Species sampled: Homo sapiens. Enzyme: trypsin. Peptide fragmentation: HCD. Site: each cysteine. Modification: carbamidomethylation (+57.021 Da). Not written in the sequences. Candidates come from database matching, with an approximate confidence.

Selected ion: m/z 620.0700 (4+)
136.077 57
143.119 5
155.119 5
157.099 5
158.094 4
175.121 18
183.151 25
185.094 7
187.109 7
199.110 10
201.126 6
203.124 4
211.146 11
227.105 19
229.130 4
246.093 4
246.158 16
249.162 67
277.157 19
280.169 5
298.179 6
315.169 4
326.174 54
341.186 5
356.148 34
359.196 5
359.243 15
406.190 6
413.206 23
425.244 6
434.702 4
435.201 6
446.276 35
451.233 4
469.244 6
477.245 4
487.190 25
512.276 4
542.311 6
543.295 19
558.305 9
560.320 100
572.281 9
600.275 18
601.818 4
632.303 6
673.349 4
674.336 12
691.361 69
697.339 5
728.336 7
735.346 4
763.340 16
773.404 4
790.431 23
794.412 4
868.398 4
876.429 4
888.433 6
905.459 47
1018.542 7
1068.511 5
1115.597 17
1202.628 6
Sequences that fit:
  IYPEEMIQTGISPIDVMNSIAR (prob. 99%)
Molecular formula: C108H177N27O35S2
Calculated mass: 2476.2342 Da
Error: +6.7 ppm
Backbone bonds with an ion: 15 of 21
Species: Homo sapiens
Order taken from the database: I1-Y2, P3-E5, Q8-I11
Labelled peaks:
136.077 57 imm(Y)
143.119 5 ?
155.119 5 ?
157.099 5 SP-CO internal
158.094 4 y1-NH3
175.121 18 y1
183.151 25 PI-CO internal
185.094 7 SP internal
187.109 7 ?
199.110 10 PE-CO internal
201.126 6 IS internal
203.124 4 ?
211.146 11 PI internal
227.105 19 PE internal
229.130 4 y2-NH3
246.093 4 MN internal
246.158 16 y2
249.162 67 a2
277.157 19 b2
280.169 5 ISP-H2O internal
298.179 6 ISP internal
315.169 4 NSI internal
326.174 54 PID internal
341.186 5 ?
356.148 34 PEE internal
359.196 5 TGIS internal
359.243 15 y3
406.190 6 ?
413.206 23 SPID internal
425.244 6 PIDV internal
434.702 4 ?
435.201 6 ?
446.276 35 y4
451.233 4 ?
469.244 6 ?
477.245 4 ?
487.190 25 PEEM internal
512.276 4 ?
542.311 6 y5-H2O
543.295 19 y5-NH3
558.305 9 y10^2+
560.320 100 y5
572.281 9 ?
600.275 18 PEEMI internal
601.818 4 y11^2+
632.303 6 b5
673.349 4 y6-H2O
674.336 12 y6-NH3
691.361 69 y6
697.339 5 ?
728.336 7 PEEMIQ internal
735.346 4 a6
763.340 16 b6
773.404 4 y7-NH3
790.431 23 y7
794.412 4 ?
868.398 4 ?
876.429 4 b7
888.433 6 y8-NH3
905.459 47 y8
1018.542 7 y9
1068.511 5 ?
1115.597 17 y10
1202.628 6 y11